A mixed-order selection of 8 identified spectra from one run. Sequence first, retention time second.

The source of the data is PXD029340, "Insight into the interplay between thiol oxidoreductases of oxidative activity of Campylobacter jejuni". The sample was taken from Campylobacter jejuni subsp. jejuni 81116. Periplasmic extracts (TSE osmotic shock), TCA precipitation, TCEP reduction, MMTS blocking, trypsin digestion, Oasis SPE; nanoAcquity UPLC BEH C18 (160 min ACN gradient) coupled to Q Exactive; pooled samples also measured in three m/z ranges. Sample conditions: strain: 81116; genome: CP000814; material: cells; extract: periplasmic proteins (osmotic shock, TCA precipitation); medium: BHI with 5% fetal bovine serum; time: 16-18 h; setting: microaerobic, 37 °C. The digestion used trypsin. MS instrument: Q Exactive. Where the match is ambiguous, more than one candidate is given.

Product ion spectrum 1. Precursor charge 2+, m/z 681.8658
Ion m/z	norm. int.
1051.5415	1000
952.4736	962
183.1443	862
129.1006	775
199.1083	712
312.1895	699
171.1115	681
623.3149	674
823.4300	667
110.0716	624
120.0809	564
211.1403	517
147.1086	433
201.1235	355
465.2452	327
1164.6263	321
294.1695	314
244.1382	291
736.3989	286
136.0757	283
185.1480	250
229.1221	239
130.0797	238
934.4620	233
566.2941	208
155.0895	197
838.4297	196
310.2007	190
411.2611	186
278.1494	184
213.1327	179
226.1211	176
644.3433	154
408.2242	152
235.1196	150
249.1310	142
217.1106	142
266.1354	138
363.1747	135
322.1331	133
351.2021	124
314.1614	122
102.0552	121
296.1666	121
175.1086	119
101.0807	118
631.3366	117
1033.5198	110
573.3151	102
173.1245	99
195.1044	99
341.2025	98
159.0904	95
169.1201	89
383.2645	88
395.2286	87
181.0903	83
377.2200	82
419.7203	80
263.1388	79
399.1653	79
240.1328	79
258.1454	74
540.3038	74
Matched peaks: 351.2021 y3 +GFK, 408.2242 y4 +G, 465.2452 y5 +G, 566.2941 y6 +T, 623.3149 y7 +G, 736.3989 y8 +L, 823.4300 y9 +S, 952.4736 y10 +E, 1051.5415 y11 +V, 1164.6263 y12 +I, 631.3366 y13++ +P, 199.1083 b2 +TP, 312.1895 b3 +I, 411.2611 b4 +V, 540.3038 b5 +E, 129.1006 y1-H2O, 934.4620 y10-H2O, 171.1115 a2, 383.2645 a4, 201.1235 internal SL, 240.1328 internal SLG-H2O, 258.1454 internal SLG, 102.0552 immonium E, 120.0809 immonium F
Proposed peptides:
- TPIVESLGTGGGFK - 99%
Eluted at 86.4 min

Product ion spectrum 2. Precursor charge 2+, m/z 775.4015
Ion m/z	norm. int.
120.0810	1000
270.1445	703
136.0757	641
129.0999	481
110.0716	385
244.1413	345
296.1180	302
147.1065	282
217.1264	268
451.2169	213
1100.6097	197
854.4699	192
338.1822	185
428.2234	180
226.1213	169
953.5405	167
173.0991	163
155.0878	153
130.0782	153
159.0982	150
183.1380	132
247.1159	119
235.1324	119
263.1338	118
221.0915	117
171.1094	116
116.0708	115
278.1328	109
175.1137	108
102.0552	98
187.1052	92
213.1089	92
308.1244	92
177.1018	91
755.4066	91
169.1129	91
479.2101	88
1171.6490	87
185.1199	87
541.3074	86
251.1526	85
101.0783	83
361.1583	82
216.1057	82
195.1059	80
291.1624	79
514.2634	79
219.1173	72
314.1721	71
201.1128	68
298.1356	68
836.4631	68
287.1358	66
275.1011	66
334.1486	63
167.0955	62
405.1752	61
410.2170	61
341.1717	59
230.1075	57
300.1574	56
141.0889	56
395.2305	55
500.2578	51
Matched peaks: 291.1624 y3 +SGK, 428.2234 y4 +H, 541.3074 y5 +L, 755.4066 y7 +DV, 854.4699 y8 +V, 953.5405 y9 +V, 1100.6097 y10 +F, 1171.6490 y11 +A, 221.0915 b2 +YG, 308.1244 b3 +S, 187.1052 y2-NH3, 410.2170 y4-H2O, 836.4631 y8-H2O, 287.1358 internal GSAA, 314.1721 internal VVD, 338.1822 internal LHS, 110.0716 immonium H, 120.0810 immonium F, 136.0757 immonium Y
Proposed peptides:
- YGSAAFVVDVLHSGK - 99%
Eluted at 102.5 min

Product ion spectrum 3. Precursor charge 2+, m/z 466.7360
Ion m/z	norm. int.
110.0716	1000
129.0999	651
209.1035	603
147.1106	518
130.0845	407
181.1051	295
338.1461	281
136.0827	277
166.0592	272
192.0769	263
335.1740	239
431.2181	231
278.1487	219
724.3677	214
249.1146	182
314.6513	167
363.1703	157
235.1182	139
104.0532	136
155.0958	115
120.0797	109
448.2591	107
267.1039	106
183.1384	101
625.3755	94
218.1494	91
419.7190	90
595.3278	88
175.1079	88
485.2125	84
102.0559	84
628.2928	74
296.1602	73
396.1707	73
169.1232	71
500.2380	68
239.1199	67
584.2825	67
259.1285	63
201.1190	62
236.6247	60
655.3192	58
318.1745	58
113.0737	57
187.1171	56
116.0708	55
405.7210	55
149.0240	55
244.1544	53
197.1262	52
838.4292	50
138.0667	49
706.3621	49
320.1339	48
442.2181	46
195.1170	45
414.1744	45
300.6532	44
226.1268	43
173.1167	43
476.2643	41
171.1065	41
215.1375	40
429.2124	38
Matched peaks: 147.1106 y1 +K, 278.1487 y2 +M, 335.1740 y3 +G, 448.2591 y4 +I, 595.3278 y5 +F, 724.3677 y6 +E, 431.2181 y7++ +H, 209.1035 b2 +AH, 338.1461 b3 +E, 485.2125 b4 +F, 655.3192 b6 +IG, 130.0845 y1-NH3, 706.3621 y6-H2O, 320.1339 b3-H2O, 181.1051 a2, 414.1744 internal HEF, 102.0559 immonium E, 104.0532 immonium M, 110.0716 immonium H, 120.0797 immonium F
Proposed peptides:
- AHEFIGMK - 99%
Eluted at 38.3 min

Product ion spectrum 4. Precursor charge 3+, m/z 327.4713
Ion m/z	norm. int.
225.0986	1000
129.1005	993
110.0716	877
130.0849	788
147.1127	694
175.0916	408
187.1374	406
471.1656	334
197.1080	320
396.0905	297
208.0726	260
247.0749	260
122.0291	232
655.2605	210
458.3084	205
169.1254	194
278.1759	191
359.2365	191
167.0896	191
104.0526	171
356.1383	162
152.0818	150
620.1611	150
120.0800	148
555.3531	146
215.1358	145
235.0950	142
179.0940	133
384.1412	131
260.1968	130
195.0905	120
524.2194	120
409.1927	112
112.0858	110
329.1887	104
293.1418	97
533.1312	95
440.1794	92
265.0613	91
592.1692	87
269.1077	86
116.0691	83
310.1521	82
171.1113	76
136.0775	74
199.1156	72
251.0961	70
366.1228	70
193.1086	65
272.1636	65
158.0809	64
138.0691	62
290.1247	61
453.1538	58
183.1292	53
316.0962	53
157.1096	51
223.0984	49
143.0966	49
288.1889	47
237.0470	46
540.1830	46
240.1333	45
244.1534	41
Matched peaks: 147.1127 y1 +K, 260.1968 y2 +I, 409.1927 y3 +C(+45.99), 524.2194 y4 +D, 655.2605 y5 +M, 440.1794 y7++ +SH, 129.1005 y1-H2O, 130.0849 y1-NH3, 356.1383 internal SHM, 471.1656 internal SHMD, 533.1312 internal HMDC(+45.99), 104.0526 immonium M, 110.0716 immonium H
Proposed peptides:
- TSHMDC(+45.99)IK - 99%
Eluted at 33.4 min

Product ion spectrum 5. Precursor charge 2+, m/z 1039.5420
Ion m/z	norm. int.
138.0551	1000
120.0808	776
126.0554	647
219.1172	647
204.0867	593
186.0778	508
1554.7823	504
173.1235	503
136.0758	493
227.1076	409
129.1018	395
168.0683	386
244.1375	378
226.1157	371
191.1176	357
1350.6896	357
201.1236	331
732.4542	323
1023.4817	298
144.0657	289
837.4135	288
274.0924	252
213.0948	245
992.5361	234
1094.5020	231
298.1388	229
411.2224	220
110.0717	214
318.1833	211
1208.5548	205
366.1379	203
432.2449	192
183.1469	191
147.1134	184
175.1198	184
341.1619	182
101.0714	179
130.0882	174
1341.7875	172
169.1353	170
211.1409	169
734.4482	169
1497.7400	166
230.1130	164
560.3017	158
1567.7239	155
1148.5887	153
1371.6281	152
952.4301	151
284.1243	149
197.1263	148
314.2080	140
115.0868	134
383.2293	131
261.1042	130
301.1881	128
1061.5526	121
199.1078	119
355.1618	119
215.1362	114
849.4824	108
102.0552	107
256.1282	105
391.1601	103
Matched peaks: 175.1198 y1 +R, 734.4482 y6, 849.4824 y7 +D, 1061.5526 y9 +PD, 1148.5887 y10 +S, 1350.6896 y12 +TT, 1497.7400 y13 +F, 1554.7823 y14 +G, 211.1409 b2 +LP, 411.2224 b4 +EA, 183.1469 a2, 383.2293 a4, 298.1388 internal PEA, 102.0552 immonium E, 120.0808 immonium F, 136.0758 immonium Y
Proposed peptides:
- LPEALGFTTSPDDAYLVLR - 99%
Eluted at 141.5 min

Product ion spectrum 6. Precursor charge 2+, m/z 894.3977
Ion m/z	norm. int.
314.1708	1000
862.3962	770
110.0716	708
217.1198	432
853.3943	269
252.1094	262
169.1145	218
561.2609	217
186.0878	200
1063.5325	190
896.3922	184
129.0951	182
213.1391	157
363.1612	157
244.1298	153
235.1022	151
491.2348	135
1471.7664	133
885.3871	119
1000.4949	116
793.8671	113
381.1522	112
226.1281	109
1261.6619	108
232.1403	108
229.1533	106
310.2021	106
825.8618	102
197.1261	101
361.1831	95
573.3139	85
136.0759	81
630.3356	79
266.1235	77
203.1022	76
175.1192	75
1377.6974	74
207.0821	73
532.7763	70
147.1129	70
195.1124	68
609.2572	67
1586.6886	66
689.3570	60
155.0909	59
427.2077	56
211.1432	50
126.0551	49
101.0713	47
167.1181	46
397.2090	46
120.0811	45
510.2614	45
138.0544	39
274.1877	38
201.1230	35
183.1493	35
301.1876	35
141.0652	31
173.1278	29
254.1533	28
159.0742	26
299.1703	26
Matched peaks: 175.1192 y1 +R, 232.1403 y2 +G, 361.1831 y3 +E, 561.2609 y5 +AE, 825.8618 y14++, 252.1094 b2 +HN, 381.1522 b3 +E, 609.2572 b5 +LD, 793.8671 y14-CH4SO++, 862.3962 prec-CH4SO++, 885.3871 prec-H2O++, 110.0716 immonium H
Proposed peptides:
- HNELDDM(+15.99)IKDAEEGR - 99%
Eluted at 60.3 min

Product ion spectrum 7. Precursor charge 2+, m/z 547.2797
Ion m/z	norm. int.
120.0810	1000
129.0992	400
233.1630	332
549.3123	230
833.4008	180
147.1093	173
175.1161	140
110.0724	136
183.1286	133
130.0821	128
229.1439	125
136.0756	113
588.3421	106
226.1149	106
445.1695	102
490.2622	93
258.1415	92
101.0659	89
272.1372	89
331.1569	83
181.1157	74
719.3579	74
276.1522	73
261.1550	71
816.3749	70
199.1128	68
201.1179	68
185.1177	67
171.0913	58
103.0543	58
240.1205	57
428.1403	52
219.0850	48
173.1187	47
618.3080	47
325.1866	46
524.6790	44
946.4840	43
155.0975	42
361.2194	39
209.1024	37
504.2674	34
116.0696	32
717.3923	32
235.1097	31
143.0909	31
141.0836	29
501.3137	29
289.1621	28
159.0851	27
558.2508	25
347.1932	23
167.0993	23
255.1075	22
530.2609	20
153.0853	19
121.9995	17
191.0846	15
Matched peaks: 276.1522 y2 +EK, 504.2674 y4 +DI, 618.3080 y5 +N, 719.3579 y6 +T, 833.4008 y7 +N, 946.4840 y8 +L, 258.1415 y2-H2O, 816.3749 y7-NH3, 233.1630 a2, 445.1695 internal NTND, 120.0810 immonium F
Proposed peptides:
- FLNTNDIEK - 99%
Eluted at 59.9 min

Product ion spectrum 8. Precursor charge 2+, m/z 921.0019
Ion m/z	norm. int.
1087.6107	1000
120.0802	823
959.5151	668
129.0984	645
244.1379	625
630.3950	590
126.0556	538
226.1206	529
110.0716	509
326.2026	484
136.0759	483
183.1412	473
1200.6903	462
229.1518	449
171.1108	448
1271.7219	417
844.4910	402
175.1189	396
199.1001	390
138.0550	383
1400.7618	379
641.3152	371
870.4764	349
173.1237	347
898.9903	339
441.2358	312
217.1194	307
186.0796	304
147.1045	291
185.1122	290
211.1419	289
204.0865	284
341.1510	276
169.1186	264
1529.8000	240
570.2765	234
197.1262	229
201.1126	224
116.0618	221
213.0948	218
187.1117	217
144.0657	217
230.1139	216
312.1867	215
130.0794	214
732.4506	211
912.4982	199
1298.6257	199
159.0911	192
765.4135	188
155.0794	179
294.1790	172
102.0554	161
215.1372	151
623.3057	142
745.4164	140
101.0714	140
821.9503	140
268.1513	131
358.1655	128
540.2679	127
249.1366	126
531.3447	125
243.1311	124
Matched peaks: 175.1189 y1 +R, 630.3950 y6, 745.4164 y7 +D, 844.4910 y8 +V, 959.5151 y9 +D, 1087.6107 y10 +K, 1200.6903 y11 +I, 1271.7219 y12 +A, 1400.7618 y13 +E, 1529.8000 y14 +E, 765.4135 y14++, 821.9503 y15++ +L, 870.4764 y16++ +P, 312.1867 b3 +TPL, 441.2358 b4 +E, 570.2765 b5 +E, 641.3152 b6 +A, 294.1790 b3-H2O, 623.3057 b6-H2O, 171.1108 a2, 912.4982 prec-NH3++, 540.2679 internal PLEEA, 102.0554 immonium E
Proposed peptides:
- TPLEEAIKDVDVSGVLR - 99%
Eluted at 133.3 min